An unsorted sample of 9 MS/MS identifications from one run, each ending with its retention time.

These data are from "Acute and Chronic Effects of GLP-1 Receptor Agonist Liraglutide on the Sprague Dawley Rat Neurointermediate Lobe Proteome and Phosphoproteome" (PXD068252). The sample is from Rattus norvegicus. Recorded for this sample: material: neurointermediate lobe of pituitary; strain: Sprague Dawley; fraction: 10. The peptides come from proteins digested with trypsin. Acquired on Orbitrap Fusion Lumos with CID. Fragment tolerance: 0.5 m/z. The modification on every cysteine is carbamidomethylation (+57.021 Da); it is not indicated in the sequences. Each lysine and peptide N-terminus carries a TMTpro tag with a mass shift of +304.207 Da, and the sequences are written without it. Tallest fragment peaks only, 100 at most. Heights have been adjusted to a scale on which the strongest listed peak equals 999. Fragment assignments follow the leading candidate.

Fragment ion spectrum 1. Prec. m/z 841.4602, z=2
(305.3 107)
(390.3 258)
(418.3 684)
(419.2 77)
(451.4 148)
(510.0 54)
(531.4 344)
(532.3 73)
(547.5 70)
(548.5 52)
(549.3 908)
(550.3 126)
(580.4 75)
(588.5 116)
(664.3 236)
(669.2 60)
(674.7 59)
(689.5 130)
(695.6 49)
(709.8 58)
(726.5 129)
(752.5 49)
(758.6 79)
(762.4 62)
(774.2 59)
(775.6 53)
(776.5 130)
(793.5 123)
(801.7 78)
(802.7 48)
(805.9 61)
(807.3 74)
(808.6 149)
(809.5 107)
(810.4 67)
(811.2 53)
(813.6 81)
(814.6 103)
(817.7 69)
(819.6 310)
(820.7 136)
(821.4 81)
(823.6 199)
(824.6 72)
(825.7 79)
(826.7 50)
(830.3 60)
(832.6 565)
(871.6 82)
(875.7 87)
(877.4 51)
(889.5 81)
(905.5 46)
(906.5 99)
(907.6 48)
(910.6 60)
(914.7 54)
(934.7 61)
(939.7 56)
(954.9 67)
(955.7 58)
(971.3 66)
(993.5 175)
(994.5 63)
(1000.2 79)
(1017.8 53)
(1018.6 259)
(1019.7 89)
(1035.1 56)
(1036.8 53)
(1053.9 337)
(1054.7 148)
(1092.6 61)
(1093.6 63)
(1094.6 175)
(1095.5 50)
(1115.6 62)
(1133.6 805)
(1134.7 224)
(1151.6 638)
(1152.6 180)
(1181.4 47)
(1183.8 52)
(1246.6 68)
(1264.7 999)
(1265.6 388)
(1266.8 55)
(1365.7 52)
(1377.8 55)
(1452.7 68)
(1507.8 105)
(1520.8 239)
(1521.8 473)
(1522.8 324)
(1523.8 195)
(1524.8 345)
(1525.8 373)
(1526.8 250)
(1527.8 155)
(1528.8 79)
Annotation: 390.3 [a1], 418.3 [b1 or y4], 531.4 [b2], 549.3 [y5], 550.3 [y5 iso1], 588.5 [b3], 664.3 [y6], 689.5 [b4], 758.6 [b5-H2O], 776.5 [b5], 793.5 [y7], 832.6 [parent-H2O^2], 871.6 [b6-H2O], 889.5 [b6], 906.5 [y8], 907.6 [y8 iso1], 993.5 [y9], 994.5 [y9 iso1], 1018.6 [b7], 1019.7 [b7 iso1], 1094.6 [y10], 1095.5 [y10 iso1], 1115.6 [b8-H2O], 1133.6 [b8], 1134.7 [b8 iso1], 1151.6 [y11], 1152.6 [y11 iso1], 1264.7 [y12], 1265.6 [y12 iso1], 1365.7 [b10], 1507.8 [b12]
Proposed peptides:
  ILGTSLEDMTAAR, probability 99%
Recorded at 96.0 min

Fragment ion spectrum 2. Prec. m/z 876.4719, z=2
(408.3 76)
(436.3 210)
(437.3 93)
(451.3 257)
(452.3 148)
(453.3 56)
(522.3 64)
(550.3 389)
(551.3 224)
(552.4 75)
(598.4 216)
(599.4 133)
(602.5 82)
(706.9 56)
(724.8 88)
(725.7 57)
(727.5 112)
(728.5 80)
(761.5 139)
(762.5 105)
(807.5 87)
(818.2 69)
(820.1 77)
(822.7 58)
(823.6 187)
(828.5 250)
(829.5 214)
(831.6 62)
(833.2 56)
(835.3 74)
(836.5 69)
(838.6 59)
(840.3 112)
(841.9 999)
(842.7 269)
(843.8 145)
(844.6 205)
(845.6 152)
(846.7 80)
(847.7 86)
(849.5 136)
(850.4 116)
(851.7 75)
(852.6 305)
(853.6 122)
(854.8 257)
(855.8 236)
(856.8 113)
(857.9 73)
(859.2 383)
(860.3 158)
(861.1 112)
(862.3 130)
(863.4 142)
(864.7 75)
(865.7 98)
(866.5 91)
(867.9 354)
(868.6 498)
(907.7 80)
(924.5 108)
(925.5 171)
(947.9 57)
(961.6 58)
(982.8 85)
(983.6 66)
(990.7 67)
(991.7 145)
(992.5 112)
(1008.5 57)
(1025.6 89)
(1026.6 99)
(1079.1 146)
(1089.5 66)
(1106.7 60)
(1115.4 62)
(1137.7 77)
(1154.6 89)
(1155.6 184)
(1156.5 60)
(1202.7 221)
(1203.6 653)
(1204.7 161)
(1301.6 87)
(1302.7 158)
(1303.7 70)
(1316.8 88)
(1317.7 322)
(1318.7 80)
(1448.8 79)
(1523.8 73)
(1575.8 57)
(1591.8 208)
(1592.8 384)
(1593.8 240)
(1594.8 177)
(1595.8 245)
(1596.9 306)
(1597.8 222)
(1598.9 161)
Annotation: 408.3 [a1], 436.3 [b1], 451.3 [y1], 522.3 [a2], 550.3 [b2], 598.4 [y2], 727.5 [y3], 761.5 [b4], 828.5 [y4], 867.9 [parent-H2O^2], 924.5 [b5], 991.7 [y5], 992.5 [y5 iso1], 1008.5 [b6-NH3], 1025.6 [b6], 1154.6 [b7], 1202.7 [y7], 1301.6 [b8], 1316.8 [y8]
Proposed peptides:
  MNPNYTEFK, probability 99%
Recorded at 80.1 min

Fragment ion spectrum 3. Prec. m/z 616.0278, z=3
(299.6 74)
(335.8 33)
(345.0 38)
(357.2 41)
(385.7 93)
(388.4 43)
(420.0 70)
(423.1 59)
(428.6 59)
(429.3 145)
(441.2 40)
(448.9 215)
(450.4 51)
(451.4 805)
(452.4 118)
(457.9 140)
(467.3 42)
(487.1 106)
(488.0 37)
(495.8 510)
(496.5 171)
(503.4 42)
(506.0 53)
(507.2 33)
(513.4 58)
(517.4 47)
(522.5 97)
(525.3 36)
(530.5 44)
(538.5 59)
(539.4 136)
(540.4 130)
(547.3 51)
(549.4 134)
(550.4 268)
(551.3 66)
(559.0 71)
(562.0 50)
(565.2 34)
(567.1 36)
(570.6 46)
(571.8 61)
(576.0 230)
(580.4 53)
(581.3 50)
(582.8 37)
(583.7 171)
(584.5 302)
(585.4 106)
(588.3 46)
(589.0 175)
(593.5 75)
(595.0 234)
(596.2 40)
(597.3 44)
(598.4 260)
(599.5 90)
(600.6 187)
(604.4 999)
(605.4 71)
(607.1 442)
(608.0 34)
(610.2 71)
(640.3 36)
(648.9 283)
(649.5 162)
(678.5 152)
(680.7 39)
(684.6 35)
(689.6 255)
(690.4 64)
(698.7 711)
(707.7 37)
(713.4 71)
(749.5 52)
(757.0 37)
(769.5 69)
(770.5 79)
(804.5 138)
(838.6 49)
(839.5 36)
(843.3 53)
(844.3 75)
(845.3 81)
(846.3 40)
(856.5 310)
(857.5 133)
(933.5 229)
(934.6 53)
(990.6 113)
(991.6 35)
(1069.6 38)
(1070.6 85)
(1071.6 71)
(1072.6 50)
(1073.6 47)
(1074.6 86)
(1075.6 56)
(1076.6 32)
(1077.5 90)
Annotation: 451.4 [y1], 452.4 [y1 iso1], 495.8 [y7^2], 539.4 [y8^2], 549.4 [b8^2], 550.4 [y2], 551.3 [y2 iso1], 576.0 [b9-H2O^2], 584.5 [b9^2], 589.0 [y9^2], 648.9 [b10^2], 678.5 [y3], 689.6 [b11-H2O^2], 698.7 [b11^2], 749.5 [y4], 769.5 [b4], 856.5 [b5], 857.5 [b5 iso1], 990.6 [y7], 991.6 [y7 iso1], 1077.5 [y8]
Proposed peptides:
  HIDVSPGSAQVK, probability 99%
Recorded at 54.5 min

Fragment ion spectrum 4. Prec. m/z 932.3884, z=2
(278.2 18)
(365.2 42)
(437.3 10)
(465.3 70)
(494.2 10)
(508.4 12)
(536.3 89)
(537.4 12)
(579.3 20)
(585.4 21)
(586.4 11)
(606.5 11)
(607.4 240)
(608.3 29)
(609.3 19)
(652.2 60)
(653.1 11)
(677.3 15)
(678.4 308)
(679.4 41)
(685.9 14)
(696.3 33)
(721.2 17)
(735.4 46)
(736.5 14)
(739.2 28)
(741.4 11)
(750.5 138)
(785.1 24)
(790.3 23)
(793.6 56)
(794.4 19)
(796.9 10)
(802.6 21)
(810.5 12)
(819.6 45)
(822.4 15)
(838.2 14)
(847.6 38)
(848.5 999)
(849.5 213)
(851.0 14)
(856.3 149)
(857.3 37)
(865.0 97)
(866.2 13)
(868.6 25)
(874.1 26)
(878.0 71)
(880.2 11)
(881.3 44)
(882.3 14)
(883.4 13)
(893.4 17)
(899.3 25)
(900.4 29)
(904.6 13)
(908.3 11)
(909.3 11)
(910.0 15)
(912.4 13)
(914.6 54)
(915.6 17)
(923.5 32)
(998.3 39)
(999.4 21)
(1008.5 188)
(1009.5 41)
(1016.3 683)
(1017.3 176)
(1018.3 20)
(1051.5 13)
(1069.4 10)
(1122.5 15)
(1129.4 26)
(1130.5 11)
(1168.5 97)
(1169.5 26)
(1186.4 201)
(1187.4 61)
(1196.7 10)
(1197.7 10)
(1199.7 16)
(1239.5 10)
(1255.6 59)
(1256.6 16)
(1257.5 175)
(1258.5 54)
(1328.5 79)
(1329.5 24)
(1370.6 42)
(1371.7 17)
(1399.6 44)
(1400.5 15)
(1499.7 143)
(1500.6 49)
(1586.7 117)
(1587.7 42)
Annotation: 365.2 [y3], 465.3 [b1], 536.3 [b2], 537.4 [b2 iso1], 607.4 [b3], 608.3 [b3 iso1], 678.4 [b4], 679.4 [b4 iso1], 696.3 [y6], 735.4 [b5], 736.5 [b5 iso1], 848.5 [b6], 849.5 [b6 iso1], 856.3 [y7], 857.3 [y7 iso1], 923.5 [parent-H2O^2], 998.3 [y8-H2O], 999.4 [y8-H2O iso1], 1008.5 [b7], 1009.5 [b7 iso1], 1016.3 [y8], 1017.3 [y8 iso1], 1129.4 [y9], 1130.5 [y9 iso1], 1168.5 [b8], 1169.5 [b8 iso1], 1186.4 [y10], 1187.4 [y10 iso1], 1255.6 [b9], 1256.6 [b9 iso1], 1257.5 [y11], 1258.5 [y11 iso1], 1328.5 [y12], 1329.5 [y12 iso1], 1370.6 [b10], 1371.7 [b10 iso1], 1399.6 [y13], 1400.5 [y13 iso1], 1499.7 [b11], 1500.6 [b11 iso1], 1586.7 [b12], 1587.7 [b12 iso1]
Proposed peptides:
  CAAAGICCSDESCV, probability 99%
Recorded at 71.1 min

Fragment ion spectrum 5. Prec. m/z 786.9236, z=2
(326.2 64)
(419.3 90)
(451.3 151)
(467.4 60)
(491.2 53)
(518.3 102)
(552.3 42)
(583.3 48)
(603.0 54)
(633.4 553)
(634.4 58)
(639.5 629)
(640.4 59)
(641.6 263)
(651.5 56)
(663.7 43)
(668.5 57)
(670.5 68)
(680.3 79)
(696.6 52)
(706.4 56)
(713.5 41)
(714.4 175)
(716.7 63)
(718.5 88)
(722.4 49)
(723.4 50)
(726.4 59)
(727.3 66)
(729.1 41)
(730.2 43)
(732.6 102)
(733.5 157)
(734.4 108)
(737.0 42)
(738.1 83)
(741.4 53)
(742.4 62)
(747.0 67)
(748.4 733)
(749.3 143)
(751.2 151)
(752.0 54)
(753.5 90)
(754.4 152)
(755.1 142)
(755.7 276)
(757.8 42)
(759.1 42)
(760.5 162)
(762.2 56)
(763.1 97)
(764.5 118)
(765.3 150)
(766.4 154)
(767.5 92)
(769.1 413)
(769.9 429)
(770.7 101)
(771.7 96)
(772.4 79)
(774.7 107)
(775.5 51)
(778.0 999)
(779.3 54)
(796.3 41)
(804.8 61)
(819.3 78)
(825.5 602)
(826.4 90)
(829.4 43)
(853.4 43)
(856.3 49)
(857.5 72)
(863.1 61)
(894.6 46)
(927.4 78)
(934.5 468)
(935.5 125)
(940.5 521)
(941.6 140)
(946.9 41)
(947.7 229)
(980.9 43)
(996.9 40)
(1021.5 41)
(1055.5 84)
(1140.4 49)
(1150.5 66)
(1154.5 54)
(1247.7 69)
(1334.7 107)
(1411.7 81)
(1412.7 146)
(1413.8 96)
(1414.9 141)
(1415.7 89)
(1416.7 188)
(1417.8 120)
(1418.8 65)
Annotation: 419.3 [b1], 451.3 [y1], 518.3 [b2], 552.3 [y2], 633.4 [b3], 634.4 [b3 iso1], 639.5 [y3], 640.4 [y3 iso1], 748.4 [b4], 749.3 [b4 iso1], 754.4 [y4], 778.0 [parent-H2O^2], 825.5 [y5], 826.4 [y5 iso1], 934.5 [b6], 935.5 [b6 iso1], 940.5 [y6], 941.6 [y6 iso1], 1021.5 [b7], 1055.5 [y7], 1154.5 [y8]
Proposed peptides:
  NVDDADSTK, probability 99%
Recorded at 38.8 min

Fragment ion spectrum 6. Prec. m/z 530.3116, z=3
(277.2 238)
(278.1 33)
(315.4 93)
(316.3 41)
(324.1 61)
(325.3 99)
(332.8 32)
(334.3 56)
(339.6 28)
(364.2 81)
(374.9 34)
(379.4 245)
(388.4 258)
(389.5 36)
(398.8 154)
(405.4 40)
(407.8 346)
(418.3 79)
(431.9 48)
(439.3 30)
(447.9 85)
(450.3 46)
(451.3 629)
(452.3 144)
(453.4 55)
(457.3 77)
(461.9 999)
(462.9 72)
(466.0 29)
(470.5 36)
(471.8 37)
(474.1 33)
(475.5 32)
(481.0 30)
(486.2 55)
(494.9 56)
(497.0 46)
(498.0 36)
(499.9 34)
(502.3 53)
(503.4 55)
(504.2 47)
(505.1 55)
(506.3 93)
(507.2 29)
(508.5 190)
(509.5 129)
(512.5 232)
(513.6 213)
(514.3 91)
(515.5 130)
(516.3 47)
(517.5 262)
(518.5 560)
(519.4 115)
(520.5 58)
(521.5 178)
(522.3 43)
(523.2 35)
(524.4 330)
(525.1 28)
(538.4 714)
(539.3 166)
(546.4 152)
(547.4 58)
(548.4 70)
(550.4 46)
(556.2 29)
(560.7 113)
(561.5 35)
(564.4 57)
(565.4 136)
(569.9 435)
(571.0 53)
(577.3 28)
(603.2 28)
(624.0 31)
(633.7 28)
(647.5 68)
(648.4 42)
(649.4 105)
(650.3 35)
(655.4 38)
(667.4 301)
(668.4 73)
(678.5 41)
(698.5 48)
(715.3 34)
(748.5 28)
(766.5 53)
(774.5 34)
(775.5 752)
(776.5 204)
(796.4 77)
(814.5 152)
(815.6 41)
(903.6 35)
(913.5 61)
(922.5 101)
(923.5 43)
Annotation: 379.4 [b4-H2O^2], 388.4 [b4^2], 398.8 [y4-H2O^2], 407.8 [y4^2], 418.3 [b1], 451.3 [y1], 452.3 [y1 iso1], 461.9 [b5^2], 517.5 [b6-H2O^2], 518.5 [a2], 524.4 [parent-H2O^3], 538.4 [y2], 539.3 [y2 iso1], 546.4 [b2], 547.4 [b2 iso1], 569.9 [b7^2], 647.5 [b3], 649.4 [y3-H2O], 650.3 [y3-H2O iso1], 667.4 [y3], 668.4 [y3 iso1], 775.5 [b4], 776.5 [b4 iso1], 814.5 [y4], 815.6 [y4 iso1], 922.5 [b5], 923.5 [b5 iso1]
Proposed peptides:
  IQTQFESK, probability 99%
Recorded at 70.4 min

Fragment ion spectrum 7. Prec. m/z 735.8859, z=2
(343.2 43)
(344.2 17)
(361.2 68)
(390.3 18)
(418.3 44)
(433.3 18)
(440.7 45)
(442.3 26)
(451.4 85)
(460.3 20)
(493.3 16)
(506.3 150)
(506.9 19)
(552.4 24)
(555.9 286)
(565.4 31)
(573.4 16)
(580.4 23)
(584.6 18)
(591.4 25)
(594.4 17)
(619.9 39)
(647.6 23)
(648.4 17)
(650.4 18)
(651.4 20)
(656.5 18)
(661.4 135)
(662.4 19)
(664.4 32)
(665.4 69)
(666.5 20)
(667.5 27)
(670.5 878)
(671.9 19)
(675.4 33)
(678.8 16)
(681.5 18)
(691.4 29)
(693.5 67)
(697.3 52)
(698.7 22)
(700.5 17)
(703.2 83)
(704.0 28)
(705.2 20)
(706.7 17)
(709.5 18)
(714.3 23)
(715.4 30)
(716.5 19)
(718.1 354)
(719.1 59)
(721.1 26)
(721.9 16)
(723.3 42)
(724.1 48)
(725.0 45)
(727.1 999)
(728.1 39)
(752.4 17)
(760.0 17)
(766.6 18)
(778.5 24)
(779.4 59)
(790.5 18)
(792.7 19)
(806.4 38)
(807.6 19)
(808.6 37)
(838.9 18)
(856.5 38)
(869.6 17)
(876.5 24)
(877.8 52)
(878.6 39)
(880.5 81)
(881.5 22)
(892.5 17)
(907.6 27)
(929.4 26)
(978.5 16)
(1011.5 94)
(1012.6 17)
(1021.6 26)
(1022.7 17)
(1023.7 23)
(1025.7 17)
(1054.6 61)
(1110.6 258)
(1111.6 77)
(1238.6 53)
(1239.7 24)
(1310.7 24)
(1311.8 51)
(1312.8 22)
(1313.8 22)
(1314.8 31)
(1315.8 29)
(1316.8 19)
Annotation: 343.2 [y3-H2O], 361.2 [y3], 442.3 [y4-H2O], 460.3 [y4], 591.4 [y5], 665.4 [b4], 666.5 [b4 iso1], 727.1 [parent-H2O^2], 806.4 [y7], 807.6 [y7 iso1], 880.5 [b6], 881.5 [b6 iso1], 1011.5 [b7], 1012.6 [b7 iso1], 1110.6 [b8], 1111.6 [b8 iso1], 1238.6 [b9], 1239.7 [b9 iso1]
Proposed peptides:
  GMTASQMVQTL, probability 99%
Recorded at 94.8 min

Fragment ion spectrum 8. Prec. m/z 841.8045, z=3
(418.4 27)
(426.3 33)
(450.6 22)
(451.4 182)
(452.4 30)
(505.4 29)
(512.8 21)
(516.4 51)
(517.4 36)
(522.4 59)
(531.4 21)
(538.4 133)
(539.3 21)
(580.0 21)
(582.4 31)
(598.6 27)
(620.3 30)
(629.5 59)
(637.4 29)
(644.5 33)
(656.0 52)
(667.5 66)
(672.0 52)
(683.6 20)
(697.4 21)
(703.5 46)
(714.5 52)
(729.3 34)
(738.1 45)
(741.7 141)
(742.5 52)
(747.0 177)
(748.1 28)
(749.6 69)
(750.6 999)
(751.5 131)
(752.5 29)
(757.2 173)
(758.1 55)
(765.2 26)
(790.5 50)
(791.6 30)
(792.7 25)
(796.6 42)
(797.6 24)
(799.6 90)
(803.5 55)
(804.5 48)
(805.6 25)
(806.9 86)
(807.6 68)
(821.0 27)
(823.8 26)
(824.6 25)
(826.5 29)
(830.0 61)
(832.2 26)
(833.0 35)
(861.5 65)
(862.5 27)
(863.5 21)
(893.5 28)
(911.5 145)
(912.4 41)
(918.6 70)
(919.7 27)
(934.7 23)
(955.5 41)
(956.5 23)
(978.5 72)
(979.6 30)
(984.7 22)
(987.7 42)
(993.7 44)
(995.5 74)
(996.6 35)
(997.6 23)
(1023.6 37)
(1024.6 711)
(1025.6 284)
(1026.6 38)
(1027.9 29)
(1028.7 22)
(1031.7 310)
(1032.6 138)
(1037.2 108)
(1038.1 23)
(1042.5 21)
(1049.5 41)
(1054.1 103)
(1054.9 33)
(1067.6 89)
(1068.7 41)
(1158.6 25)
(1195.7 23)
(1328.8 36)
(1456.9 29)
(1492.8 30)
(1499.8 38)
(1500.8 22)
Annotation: 418.4 [b1], 451.4 [y1], 452.4 [y1 iso1], 538.4 [y2], 539.3 [y2 iso1], 667.5 [y3], 703.5 [b3], 747.0 [y11^2], 757.2 [b11^2], 790.5 [b4], 791.6 [b4 iso1], 803.5 [y12^2], 806.9 [b12^2], 893.5 [y5-H2O], 911.5 [y5], 912.4 [y5 iso1], 918.6 [b5], 919.7 [b5 iso1], 1031.7 [b6], 1032.6 [b6 iso1], 1037.2 [b16^2], 1067.6 [y7], 1068.7 [y7 iso1], 1195.7 [y8], 1328.8 [b9], 1456.9 [b10], 1492.8 [y11]
Proposed peptides:
  LVWSQLPSLQGVDEESK, probability 99%
Recorded at 112.6 min

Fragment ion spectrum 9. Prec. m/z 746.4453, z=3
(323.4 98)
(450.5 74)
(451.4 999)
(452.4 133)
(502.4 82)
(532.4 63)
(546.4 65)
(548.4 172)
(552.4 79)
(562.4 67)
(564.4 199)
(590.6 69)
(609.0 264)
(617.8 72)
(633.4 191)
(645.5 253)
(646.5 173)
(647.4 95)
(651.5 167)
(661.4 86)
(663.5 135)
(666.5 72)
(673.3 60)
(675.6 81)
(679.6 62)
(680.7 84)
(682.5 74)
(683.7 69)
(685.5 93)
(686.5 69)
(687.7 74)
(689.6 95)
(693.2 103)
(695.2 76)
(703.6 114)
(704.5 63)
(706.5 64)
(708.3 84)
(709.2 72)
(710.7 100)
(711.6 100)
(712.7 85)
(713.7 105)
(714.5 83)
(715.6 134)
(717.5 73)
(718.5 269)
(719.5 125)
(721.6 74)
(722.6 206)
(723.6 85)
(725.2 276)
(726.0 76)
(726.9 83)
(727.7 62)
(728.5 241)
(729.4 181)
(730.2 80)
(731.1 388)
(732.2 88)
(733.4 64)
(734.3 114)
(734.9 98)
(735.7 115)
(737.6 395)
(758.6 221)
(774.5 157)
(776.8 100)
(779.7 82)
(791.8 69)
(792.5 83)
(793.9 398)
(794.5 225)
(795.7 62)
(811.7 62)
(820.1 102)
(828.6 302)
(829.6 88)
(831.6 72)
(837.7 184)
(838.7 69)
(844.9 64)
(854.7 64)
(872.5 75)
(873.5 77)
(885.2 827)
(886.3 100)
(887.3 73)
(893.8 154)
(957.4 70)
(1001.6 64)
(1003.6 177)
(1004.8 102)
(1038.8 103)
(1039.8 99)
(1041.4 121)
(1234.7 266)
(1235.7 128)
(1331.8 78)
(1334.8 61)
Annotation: 451.4 [y1], 452.4 [y1 iso1], 502.4 [y7^2], 546.4 [y2-H2O], 548.4 [a3], 552.4 [b8-H2O^2], 564.4 [y2], 609.0 [b9-H2O^2], 617.8 [b9^2], 633.4 [y3-H2O], 651.5 [y3], 722.6 [y4], 723.6 [y4 iso1], 758.6 [b12^2], 793.9 [b13^2], 828.6 [b14-H2O^2], 837.7 [b14^2], 885.2 [b15-H2O^2], 1003.6 [y7], 1004.8 [y7 iso1], 1234.7 [b9], 1235.7 [b9 iso1]
Proposed peptides:
  LGTLCGQSLPLAASLK, probability 99%
Recorded at 106.4 min